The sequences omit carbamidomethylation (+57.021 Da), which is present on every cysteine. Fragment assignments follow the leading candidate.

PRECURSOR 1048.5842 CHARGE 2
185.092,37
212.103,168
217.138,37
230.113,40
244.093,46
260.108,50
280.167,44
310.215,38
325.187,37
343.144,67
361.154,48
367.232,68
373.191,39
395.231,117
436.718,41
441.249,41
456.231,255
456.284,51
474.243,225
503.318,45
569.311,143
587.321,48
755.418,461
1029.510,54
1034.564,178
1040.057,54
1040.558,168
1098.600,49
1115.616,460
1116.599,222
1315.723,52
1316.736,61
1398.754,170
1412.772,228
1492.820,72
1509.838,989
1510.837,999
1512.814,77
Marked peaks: y10 1115.62, y12 1315.72, y13 1412.77, y14 1509.84, y14++ 755.42, b3 373.19, b4 474.24, b5 587.32, y10-NH3 1098.60, y14-NH3 1492.82, b4-H2O 456.23, b5-H2O 569.31, a2 217.14, precursor-NH3++ 1040.06, PS internal 185.09, QT-H2O internal 212.10, QT internal 230.11, MQ internal 260.11, MQT-H2O internal 343.14, MQT internal 361.15, LPPS internal 395.23, y12 M+1 1316.74, y14 M+1 1510.84
Matches:
1. LMQTLPPSIPTVQVDSNKK (90%)
Chemical formula: C92H158N24O29S
Theoretical neutral mass: 2095.1347 Da
Bond coverage: 6 of 18
Taxon: Dictyostelium discoideum
Observed mass: 2095.154 Da
Stretches of unproven order: L1-Q3, S8-I9, P10-K19

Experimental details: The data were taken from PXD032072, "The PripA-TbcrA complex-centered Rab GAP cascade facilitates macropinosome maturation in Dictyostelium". Biological source: Dictyostelium discoideum. Proteins were cut into peptides with trypsin. Run on Q Exactive, fragmented with HCD.